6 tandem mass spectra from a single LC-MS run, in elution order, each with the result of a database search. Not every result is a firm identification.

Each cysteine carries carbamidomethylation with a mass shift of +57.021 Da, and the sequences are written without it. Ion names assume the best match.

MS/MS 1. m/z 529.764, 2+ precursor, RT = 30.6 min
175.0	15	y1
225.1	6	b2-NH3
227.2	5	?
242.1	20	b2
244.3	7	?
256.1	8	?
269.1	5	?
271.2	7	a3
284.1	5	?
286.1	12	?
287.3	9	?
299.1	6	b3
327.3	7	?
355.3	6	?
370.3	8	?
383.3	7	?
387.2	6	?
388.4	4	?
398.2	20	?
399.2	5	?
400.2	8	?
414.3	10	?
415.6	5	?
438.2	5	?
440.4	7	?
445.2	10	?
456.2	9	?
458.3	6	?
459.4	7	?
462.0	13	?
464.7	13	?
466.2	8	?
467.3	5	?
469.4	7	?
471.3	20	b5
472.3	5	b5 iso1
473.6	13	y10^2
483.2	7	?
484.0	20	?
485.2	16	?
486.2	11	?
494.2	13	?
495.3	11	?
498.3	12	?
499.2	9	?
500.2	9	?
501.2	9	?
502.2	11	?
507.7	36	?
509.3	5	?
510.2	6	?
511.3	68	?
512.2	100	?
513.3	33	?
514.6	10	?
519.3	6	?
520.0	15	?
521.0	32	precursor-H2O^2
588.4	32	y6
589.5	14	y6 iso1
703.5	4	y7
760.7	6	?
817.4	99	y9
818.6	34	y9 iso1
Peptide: IQGGDPTGTGR
Confidence: 99%
Modifications: none
Molecular formula: C42H71N15O17
Backbone bonds with an ion: 6 of 10
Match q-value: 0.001
Specificity: one end was not made by the enzyme

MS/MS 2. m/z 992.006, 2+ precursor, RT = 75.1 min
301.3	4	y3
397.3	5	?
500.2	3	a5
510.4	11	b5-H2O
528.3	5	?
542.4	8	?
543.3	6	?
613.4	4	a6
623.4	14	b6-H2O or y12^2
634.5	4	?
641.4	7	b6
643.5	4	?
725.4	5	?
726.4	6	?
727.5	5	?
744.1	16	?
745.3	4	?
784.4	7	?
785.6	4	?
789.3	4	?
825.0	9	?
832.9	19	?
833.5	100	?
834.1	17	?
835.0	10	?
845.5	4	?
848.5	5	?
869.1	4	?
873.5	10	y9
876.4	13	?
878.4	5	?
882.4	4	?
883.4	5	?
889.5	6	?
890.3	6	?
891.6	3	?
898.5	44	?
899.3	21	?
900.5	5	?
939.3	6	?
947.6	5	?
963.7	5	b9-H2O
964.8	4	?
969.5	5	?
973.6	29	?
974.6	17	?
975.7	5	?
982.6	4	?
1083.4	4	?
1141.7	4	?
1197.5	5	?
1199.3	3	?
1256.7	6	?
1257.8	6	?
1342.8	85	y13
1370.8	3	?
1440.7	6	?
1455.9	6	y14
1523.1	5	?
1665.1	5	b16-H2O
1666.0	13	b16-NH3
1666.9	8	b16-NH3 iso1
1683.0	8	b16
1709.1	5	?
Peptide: LAEITIPENEPGSSIMPGK
Confidence: 65%
Close rivals: other (confidence 35%)

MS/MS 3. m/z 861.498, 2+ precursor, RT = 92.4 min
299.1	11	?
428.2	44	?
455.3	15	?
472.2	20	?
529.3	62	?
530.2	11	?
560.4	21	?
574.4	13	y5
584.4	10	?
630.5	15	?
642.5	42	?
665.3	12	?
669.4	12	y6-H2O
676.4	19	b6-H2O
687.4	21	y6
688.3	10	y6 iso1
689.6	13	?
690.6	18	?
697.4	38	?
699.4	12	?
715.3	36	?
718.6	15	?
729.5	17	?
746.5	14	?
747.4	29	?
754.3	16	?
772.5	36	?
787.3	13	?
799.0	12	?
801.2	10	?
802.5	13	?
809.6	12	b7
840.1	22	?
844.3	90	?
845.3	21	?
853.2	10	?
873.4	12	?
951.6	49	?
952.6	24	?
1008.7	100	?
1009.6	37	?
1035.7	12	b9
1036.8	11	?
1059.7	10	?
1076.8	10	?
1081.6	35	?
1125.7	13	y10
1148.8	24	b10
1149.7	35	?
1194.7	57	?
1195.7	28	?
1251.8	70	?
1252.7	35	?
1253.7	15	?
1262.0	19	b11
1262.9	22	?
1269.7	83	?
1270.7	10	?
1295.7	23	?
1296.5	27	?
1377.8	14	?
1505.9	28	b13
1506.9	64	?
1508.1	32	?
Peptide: ILLEKPDLLLLDEPT
Confidence: 85%
Close rivals: other (confidence 15%)
Modifications: none
Molecular formula: C80H136N16O25
Backbone bonds with an ion: 6 of 14
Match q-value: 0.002
From protein: Energy-dependent translational throttle protein EttA (mac1, Q1DEU5)
Protein positions: 178-192
Specificity: one end was not made by the enzyme

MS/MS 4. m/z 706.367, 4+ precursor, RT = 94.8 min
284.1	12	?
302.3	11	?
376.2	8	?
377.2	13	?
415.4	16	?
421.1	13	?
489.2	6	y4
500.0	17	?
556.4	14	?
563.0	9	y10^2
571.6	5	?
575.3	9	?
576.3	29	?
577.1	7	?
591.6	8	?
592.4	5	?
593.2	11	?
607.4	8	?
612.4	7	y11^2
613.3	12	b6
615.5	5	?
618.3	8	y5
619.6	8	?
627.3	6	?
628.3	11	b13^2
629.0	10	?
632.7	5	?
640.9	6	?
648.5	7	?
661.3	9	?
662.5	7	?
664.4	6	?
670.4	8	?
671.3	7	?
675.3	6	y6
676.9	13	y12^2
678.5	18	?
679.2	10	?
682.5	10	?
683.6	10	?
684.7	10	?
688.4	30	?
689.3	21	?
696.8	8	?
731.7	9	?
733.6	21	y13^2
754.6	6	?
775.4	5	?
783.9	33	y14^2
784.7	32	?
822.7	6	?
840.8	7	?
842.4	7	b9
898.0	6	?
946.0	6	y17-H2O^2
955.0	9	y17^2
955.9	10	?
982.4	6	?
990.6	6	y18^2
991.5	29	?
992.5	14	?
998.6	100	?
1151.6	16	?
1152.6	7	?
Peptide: VTNANLSAAADNLTLEVAQHLGENTVR isolated at M+1
Confidence: 90%
Modifications: none
Molecular formula: C118H197N37O43
Backbone bonds with an ion: 11 of 26
From protein: ATP synthase subunit beta (atpD, Q1CX36)
Protein positions: 37-63

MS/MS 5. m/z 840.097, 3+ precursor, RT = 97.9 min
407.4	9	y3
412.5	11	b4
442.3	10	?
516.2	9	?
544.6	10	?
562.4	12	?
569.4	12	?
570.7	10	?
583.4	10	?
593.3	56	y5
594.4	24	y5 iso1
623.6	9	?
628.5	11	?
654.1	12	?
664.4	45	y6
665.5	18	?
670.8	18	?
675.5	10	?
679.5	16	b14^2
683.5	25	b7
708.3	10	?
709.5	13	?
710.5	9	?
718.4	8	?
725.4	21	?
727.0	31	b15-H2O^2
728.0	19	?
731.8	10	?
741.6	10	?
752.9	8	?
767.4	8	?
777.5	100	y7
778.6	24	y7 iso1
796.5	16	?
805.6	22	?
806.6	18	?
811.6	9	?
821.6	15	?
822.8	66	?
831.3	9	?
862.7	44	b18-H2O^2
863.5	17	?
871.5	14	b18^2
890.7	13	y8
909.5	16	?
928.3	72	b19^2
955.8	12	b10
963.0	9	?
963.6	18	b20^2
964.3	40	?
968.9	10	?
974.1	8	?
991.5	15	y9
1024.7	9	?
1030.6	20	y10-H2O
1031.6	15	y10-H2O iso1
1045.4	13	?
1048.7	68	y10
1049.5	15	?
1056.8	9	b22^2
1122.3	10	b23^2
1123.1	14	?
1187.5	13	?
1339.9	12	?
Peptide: IAQVGTISANGDETIGTIIADAMEK
Confidence: 90%
Modifications: none
Molecular formula: C106H180N28O40S
Backbone bonds with an ion: 12 of 24
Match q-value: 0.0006
From protein: Chaperonin GroEL 2 (groEL2, Q1D2S1)
Protein positions: 143-167
Specificity: one end was not made by the enzyme

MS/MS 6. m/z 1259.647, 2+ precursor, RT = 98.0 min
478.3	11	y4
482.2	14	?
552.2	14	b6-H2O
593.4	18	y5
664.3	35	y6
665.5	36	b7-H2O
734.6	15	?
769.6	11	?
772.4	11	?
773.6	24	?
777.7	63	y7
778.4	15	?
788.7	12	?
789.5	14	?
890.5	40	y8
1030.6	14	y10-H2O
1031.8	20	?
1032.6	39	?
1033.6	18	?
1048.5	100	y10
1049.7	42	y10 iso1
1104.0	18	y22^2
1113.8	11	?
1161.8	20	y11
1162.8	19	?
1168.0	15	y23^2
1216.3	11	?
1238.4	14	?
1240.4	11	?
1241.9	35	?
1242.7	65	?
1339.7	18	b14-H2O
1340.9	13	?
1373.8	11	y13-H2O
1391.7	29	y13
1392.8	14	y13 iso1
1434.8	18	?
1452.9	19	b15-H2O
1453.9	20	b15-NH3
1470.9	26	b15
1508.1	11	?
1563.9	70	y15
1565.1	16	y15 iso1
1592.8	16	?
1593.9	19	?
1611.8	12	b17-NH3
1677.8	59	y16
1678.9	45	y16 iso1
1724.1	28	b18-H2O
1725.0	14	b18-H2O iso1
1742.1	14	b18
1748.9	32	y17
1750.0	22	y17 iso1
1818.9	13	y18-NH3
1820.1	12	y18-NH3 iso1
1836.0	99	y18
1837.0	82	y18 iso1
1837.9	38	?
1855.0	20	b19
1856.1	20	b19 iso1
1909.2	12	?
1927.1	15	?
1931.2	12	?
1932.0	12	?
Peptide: IAQVGTISANGDETIGTIIADAMEK
Confidence: 99%
Modifications: none
Molecular formula: C106H180N28O40S
Backbone bonds with an ion: 14 of 24
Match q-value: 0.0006
From protein: Chaperonin GroEL 2 (groEL2, Q1D2S1)
Protein positions: 143-167
Specificity: one end was not made by the enzyme

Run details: The biological source of the sample is Myxococcus xanthus DK 1622. Colony cells at interaction zone scraped from CTT agar, sonicated in PBS, reduced/alkylated, filter desalted, trypsin in-solution digest, ZipTip C18; nano-LC C18 (Reprosil) 120 min gradient, LTQ Orbitrap Velos Pro, DDA top10 CID. Experimental condition: strain: DK1622; material: colony cells from interaction zone; medium: CTT agar (1.5%); pairing: wild type with wild type (non-boundary); genotype: wild type. Enzyme: trypsin. Precursors were fragmented using CID; instrument: LTQ Orbitrap Velos. Fragment tolerance: 0.5 m/z.